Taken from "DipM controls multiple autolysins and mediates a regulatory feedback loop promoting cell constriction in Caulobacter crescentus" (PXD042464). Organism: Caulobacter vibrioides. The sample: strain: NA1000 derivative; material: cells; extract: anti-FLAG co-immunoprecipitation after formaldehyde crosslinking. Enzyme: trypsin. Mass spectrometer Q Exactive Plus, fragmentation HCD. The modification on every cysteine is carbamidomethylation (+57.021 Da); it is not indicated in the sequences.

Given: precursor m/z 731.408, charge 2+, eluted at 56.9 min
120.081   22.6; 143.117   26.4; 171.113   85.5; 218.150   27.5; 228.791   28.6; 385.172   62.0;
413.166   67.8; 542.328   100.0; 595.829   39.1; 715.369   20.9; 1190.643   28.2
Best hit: AVTPGSFFLPGAVAK
Certainty: 0.90
Not ruled out: -
Mods: none
Chemical formula: C70H108N16O18
Monoisotopic mass: 1460.8028 Da
Backbone bonds with an ion: 4 of 14
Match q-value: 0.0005
Source protein: Alpha2 macroglobulin domain-containing extracellular protein (CCNA_03686, A0A0H3CDR9)
Residues: 1650-1664
Neutral mass: 1460.801 Da
Order not shown by the fragments: A1-V2, P4-L9, P10-V13, A14-K15
What each peak is:
y6 542.328
b2 171.113
y12²⁺ 595.829
y12 1190.643
y2 218.150
a2 143.117
immonium F 120.081